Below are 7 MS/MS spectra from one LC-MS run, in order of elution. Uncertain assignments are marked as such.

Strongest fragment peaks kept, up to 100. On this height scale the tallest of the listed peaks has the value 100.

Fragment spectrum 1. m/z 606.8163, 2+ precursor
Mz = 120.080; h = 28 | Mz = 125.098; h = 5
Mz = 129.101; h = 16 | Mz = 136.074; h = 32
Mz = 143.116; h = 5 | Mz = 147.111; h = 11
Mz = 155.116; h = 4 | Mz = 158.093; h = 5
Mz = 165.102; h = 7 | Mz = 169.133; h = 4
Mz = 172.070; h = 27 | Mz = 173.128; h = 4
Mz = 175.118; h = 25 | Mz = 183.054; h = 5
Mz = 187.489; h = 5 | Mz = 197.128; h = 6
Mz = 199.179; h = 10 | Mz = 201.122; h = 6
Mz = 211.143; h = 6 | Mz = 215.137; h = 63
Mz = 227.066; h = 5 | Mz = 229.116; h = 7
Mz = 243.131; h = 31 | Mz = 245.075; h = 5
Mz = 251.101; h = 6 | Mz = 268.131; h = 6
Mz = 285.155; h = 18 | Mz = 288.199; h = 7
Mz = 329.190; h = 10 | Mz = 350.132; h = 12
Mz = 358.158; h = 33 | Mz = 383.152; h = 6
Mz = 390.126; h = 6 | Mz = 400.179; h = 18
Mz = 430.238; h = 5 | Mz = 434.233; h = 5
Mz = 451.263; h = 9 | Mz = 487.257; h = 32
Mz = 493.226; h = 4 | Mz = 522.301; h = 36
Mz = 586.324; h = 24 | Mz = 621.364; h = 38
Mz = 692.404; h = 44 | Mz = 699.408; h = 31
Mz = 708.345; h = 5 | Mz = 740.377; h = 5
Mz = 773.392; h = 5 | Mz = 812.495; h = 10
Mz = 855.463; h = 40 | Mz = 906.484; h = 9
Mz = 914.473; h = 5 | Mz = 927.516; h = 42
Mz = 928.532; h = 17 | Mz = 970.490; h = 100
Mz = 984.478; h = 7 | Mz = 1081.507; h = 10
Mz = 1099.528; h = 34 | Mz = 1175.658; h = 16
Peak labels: y1 +R (175.118) | y2 +L (288.199) | y3 +Y (451.263) | y4 +A (522.301) | y5 +V (621.364) | y6 +A (692.404) | y7 +Y (855.463) | y8 +D (970.490) | y9 +E (1099.528) | b2 +IE (243.131) | b3 +D (358.158) | y1-17 (158.093) | y3-17 (434.233) | y9-18 (1081.507) | a2 (215.137) | int. ED-18 (227.066) | int. ED (245.075) | int. DYA (350.132) | imm. Y (136.074)
Putative peptide: IEDYAVAYLR - very high, 99%

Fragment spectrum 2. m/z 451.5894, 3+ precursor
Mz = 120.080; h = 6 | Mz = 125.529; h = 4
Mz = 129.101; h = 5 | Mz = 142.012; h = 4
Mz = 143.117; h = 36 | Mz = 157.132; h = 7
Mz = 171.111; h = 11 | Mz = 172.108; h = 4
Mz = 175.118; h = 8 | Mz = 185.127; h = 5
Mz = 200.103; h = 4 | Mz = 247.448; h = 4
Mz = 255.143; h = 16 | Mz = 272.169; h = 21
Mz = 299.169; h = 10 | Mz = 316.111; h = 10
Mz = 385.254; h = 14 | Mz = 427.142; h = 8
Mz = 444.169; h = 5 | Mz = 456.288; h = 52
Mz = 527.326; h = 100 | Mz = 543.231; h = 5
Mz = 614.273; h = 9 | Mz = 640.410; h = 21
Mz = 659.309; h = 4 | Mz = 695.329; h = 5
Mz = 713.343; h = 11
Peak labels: y1 +R (175.118) | y2 +P (272.169) | y3 +L (385.254) | y4 +A (456.288) | y5 +A (527.326) | y6 +I (640.410) | b2 +GL (171.111) | b3 +Q (299.169) | b6 +AED (614.273) | b7 +V (713.343) | y2-17 (255.143) | b7-18 (695.329) | a2 (143.117) | int. IA-28 (157.132) | int. QA-28 (172.108) | int. IA (185.127) | int. QA (200.103) | int. AED (316.111) | int. QAED (444.169)
Putative peptide: GLQAEDVIAALPR - very high, 99%

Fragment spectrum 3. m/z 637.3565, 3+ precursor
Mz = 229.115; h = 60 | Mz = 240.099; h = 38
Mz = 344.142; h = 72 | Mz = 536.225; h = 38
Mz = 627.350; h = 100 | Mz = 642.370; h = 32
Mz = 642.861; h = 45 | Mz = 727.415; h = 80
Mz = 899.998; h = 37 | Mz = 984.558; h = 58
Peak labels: y6 (627.350) | y9 +TQK (984.558) | y11(2+) +WL (642.370) | y13(2+) +GL (727.415) | b2 +LD (229.115) | b3 +D (344.142)
Putative peptide: LDDLGLWLTQKPGQVAR - high, 90%

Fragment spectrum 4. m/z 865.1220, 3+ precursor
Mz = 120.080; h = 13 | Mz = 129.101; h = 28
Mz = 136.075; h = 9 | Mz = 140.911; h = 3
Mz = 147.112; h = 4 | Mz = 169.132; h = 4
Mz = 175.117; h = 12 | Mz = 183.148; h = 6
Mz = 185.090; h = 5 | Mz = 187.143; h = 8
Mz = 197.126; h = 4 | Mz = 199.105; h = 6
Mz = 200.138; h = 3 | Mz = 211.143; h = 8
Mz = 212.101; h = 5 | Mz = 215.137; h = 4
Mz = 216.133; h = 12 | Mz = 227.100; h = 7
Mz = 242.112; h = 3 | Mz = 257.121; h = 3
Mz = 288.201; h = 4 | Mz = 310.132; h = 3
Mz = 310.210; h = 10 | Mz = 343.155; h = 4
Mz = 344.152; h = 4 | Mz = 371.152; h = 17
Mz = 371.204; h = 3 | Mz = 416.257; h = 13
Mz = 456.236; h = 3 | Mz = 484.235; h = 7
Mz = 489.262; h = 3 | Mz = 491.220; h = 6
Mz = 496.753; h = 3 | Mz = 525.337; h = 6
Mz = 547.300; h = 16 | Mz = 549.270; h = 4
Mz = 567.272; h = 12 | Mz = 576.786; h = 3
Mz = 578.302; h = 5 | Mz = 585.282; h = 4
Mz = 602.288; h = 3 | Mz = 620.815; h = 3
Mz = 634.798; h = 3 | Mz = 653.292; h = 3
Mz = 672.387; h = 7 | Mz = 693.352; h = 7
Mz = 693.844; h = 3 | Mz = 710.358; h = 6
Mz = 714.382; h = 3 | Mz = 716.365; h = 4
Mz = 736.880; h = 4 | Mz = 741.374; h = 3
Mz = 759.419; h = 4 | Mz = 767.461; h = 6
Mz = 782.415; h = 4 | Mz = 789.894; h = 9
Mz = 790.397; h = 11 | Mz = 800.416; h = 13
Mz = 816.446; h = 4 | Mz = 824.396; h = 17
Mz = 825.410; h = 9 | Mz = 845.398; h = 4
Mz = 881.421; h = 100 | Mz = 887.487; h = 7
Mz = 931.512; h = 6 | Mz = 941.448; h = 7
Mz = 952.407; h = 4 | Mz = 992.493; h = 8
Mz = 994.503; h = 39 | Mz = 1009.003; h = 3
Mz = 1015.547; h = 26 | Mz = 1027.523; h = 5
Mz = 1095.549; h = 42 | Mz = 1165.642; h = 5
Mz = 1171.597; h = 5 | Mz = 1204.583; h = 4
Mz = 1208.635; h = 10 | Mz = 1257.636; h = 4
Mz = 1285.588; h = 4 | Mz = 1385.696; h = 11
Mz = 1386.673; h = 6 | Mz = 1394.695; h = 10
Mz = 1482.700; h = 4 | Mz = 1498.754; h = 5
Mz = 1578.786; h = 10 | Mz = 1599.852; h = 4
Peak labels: y1 +R (175.117) | y2 +L (288.201) | y4 +GA (416.257) | y5 +M (547.300) | y6 +Y (710.358) | y7 +N (824.396) | y8 +G (881.421) | y9 +I (994.503) | y10 +T (1095.549) | y11 +L (1208.635) | y13 +GE (1394.695) | y14(2+) +S (741.374) | y15 +P (1578.786) | y15(2+) (789.894) | b2 +SK (216.133) | b5 +PIV (525.337) | b8 +FSG (816.446) | b9 +A (887.487) | b10 +Q (1015.547) | b14 (1385.696) | b14(2+) (693.352) | b15 +L (1498.754) | b16(2+) +T (800.416) | y16-17(2+) (845.398) | b2-17 (199.105) | int. PI-28 (183.148) | int. PS (185.090) | int. LT-28 (187.143) | int. LT-18 (197.126) | int. PI (211.143) | int. LT (215.137) | int. PSG (242.112) | int. GAQ (257.121) | int. PIV (310.210) | int. SGAQ (344.152) | int. PSGE (371.152) | int. PSGEL (484.235) | int. PSGELT (585.282) | imm. F (120.080) | imm. Y (136.075) | y15(2+) M+1 (790.397)
Putative peptide: SKPIVFSGAQPSGELTIGNYMGALR - very high, 99%

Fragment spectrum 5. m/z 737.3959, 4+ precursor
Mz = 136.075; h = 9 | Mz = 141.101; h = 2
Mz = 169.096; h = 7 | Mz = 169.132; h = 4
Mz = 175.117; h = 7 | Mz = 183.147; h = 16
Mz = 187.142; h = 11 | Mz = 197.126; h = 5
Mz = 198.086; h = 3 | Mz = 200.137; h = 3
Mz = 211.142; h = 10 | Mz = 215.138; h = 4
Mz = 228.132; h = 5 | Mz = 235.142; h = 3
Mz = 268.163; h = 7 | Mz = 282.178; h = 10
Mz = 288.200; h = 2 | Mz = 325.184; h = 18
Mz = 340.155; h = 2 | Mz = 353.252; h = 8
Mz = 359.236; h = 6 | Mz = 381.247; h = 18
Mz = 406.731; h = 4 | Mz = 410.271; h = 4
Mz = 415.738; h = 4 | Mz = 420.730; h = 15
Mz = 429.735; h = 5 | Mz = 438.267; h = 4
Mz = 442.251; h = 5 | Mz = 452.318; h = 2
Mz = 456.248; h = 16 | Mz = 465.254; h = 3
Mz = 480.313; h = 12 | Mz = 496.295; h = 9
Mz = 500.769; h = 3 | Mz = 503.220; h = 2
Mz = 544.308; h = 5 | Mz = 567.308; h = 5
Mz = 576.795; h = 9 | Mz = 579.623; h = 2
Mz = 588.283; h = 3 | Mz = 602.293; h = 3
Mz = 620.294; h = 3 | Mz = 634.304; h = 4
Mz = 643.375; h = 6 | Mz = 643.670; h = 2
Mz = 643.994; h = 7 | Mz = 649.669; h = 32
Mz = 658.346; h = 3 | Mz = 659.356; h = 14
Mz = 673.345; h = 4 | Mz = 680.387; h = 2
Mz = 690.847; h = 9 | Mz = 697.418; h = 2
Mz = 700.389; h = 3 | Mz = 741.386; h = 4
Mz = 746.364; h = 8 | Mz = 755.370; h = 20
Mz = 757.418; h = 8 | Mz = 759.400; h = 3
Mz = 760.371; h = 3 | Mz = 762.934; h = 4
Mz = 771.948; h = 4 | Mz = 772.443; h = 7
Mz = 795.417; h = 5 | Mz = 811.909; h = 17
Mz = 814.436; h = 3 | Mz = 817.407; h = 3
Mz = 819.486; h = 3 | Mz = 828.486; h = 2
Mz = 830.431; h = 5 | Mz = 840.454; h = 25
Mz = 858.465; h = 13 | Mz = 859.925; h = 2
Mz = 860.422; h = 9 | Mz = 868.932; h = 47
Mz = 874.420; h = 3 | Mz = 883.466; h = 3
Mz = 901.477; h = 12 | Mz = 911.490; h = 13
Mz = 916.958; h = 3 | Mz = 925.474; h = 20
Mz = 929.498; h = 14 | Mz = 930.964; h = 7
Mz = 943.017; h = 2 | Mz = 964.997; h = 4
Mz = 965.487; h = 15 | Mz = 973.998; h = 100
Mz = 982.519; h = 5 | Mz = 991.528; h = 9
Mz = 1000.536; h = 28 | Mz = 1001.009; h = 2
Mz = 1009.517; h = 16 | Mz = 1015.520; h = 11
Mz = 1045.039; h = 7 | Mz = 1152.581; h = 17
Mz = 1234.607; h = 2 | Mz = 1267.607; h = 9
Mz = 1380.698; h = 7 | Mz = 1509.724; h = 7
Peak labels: y1 +R (175.117) | y2 +L (288.200) | y3 +A (359.236) | y4 +H (496.295) | y5 +Y (659.356) | y6 +I (772.443) | y7 +E (901.477) | y8 +N (1015.520) | y9 +H (1152.581) | y9(2+) (576.795) | y10 +D (1267.607) | y10(2+) (634.304) | y11 +L (1380.698) | y11(2+) (690.847) | y12 +E (1509.724) | y12(2+) (755.370) | y13(2+) +I (811.909) | y14(2+) +N (868.932) | y14(3+) (579.623) | y15(2+) +L (925.474) | y16(2+) +P (973.998) | y16(3+) (649.669) | y17(2+) +A (1009.517) | y17(3+) (673.345) | y18(2+) +A (1045.039) | b2 +VP (197.126) | b3 +A (268.163) | b4 +I (381.247) | b5 +V (480.313) | b6 +Y (643.375) | b7 +G (700.389) | b8 +G (757.418) | b9 +T (858.465) | b10 +A (929.498) | b11 +A (1000.536) | y7-18 (883.466) | y12-18(2+) (746.364) | y14-18(2+) (859.925) | y14-17(2+) (860.422) | y15-17(2+) (916.958) | y16-18(2+) (964.997) | y16-17(2+) (965.487) | y17-17(2+) (1001.009) | b9-18 (840.454) | b10-18 (911.490) | b11-18 (982.519) | a2 (169.132) | a4 (353.252) | a5 (452.318) | int. PA-28 (141.101) | int. PA (169.096) | int. PL-28 (183.147) | int. LN-28 (200.137) | int. PL (211.142) | int. LN (228.132) | int. PAI (282.178) | int. PLN (325.184) | int. PLNI (438.267) | int. PAIVY (544.308) | int. PLNIE (567.308) | int. PLNIEL (680.387) | imm. Y (136.075)
Putative peptide: VPAIVYGGTAAPLNIELDHNEIYHALR - moderate, 75% / PVAIVYGGTAAPLNIELDHNEIYHALR - very low, 20%

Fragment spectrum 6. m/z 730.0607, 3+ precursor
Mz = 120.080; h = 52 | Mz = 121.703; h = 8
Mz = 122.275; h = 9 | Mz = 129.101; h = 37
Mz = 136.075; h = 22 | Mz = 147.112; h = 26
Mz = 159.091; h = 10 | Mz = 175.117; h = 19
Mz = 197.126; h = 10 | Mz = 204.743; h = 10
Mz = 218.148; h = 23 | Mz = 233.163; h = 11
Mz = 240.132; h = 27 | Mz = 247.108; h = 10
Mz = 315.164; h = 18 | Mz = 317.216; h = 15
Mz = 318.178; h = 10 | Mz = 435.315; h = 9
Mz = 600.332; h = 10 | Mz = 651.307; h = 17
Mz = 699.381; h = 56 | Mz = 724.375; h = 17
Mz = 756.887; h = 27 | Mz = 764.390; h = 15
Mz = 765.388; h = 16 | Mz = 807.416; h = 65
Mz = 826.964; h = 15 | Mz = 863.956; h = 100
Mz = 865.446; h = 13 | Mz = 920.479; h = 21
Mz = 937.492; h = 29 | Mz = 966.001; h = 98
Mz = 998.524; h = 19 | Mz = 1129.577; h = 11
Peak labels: y1 +K (147.112) | y2 +A (218.148) | y3 +V (317.216) | y12(2+) (699.381) | y13(2+) +D (756.887) | y14(2+) +T (807.416) | y15(2+) +L (863.956) | y16(2+) +F (937.492) | y17(2+) +G (966.001) | b4 (315.164) | y1-18 (129.101) | b3-18 (240.132) | precursor-17(3+) (724.375) | int. LGF (318.178) | imm. F (120.080)
Putative peptide: GSLGFLTDIRPDELEVEVAK - high, 90%

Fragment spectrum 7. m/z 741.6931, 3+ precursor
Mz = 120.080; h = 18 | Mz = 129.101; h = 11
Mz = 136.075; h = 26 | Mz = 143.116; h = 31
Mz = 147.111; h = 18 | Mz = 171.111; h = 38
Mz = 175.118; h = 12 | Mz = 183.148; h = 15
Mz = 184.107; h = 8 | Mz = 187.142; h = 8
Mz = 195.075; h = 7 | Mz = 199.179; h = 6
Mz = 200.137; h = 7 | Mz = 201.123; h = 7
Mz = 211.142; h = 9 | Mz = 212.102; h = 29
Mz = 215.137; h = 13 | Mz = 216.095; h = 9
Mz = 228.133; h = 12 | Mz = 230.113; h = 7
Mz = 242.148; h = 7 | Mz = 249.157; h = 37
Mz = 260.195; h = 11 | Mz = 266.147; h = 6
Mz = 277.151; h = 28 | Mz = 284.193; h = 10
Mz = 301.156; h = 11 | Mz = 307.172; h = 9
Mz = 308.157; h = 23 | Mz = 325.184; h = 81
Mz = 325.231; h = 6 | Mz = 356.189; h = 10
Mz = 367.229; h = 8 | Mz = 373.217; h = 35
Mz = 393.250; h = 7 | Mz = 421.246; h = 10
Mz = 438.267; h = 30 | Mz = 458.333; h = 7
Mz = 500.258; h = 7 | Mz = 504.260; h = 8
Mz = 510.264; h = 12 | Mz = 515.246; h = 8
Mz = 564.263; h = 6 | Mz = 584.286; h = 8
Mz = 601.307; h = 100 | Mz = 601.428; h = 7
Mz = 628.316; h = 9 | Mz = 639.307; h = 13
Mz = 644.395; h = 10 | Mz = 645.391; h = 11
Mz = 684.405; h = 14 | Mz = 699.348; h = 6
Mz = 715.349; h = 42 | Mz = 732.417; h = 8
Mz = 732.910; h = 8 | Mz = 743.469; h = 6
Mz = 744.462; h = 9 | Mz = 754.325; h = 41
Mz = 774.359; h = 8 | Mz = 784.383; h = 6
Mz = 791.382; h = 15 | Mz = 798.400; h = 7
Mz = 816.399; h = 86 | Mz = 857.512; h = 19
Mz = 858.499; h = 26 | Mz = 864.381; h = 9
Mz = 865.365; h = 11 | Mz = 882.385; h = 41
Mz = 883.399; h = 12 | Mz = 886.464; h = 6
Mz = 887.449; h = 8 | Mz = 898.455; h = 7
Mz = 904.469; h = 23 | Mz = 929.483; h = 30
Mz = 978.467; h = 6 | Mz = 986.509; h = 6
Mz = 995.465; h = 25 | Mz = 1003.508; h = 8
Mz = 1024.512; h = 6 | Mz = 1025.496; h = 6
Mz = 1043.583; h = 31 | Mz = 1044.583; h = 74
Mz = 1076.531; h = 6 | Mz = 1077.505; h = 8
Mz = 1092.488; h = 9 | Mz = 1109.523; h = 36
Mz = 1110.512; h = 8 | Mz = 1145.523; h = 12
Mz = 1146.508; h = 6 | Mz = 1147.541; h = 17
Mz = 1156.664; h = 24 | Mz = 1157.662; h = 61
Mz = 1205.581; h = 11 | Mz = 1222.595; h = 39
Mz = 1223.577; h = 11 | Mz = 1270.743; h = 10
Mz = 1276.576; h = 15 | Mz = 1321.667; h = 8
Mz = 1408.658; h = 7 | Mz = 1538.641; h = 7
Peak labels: y1 +R (175.118) | y3 +PT (373.217) | y4 +M (504.260) | y5 +P (601.307) | y5(2+) (301.156) | y6 +N (715.349) | y7 +T (816.399) | y8 +I (929.483) | y10 +SM (1147.541) | b2 +AV (171.111) | b3 +I (284.193) | y3-17 (356.189) | y5-17 (584.286) | y7-18 (798.400) | b4-18 (367.229) | b5-18 (438.267) | b11-18 (1145.523) | b11-17 (1146.508) | b12-18 (1276.576) | a2 (143.116)
Putative peptide: AVITATQMMESMITNPMPTR - very high, 99%
Another precursor seems to contribute: NPILWNVADVVIK (2+, m/z 740.93): y1 (147.111) | b2 (212.102) | y2 (260.195) | b3 (325.184) | y4 (458.333) | y6 (644.395) | y9 (1043.583) | y10 (1156.664)

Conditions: The digesting enzyme was trypsin. Instrument: Orbitrap Exploris 480 (fragmentation by HCD).